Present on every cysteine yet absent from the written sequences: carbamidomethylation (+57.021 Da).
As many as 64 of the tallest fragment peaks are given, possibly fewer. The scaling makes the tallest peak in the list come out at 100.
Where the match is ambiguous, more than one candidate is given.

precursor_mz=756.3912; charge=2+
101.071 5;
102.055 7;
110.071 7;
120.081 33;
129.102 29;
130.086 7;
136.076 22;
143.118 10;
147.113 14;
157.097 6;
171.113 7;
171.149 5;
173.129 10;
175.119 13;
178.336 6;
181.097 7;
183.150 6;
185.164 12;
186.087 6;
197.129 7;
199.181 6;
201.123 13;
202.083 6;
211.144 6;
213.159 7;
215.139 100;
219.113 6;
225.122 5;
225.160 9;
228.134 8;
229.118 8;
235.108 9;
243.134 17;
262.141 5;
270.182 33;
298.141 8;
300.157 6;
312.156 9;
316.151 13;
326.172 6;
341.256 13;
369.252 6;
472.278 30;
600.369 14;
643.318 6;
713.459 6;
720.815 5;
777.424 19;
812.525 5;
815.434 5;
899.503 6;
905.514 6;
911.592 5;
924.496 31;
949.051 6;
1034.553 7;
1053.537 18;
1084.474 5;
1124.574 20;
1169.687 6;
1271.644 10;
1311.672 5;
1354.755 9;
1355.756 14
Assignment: VTNYEDLLEIFR - fairly high
Calculated monoisotopic mass: 1510.7668 Da
Error: +0.7 ppm
Intensity explained: 16%
Bonds covered: 4 of 11
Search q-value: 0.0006
Source protein: SecA-related protein (VC_A0628, Q9KLW3)
Residues: 200-211
Organism: Vibrio cholerae
Measured neutral mass: 1510.768 Da
Residues the ladder does not order: V1-T2, N3-Y4, D6-F11
Peak assignments: 102.055 [immonium E], 120.081 [immonium F], 136.076 [immonium Y], 173.129 [a2], 175.119 [y1], 201.123 [b2], 298.141 [b3-17], 905.514 [y7], 1034.553 [y8], 1311.672 [y10]
Probable co-eluting peptide: VGLVVDTLIGQEEVVIKPLDK, 3+, precursor 755.44. Ions: 147.113 [y1], 157.097 [b2], 262.141 [y2], 270.182 [b3], 369.252 [b4], 472.278 [y4], 600.369 [y5], 713.459 [y6], 812.525 [y7], 911.592 [y8], 1169.687 [y10], 1354.755 [y12]

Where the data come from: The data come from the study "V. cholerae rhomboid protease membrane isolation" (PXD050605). The analysed material came from Vibrio cholerae O1 biovar El Tor str. N16961. Experimental condition: strain: N16961; material: membrane fraction; fraction: gel band 10. The digest was prepared with trypsin. The mass spectrometer was Orbitrap Fusion Lumos.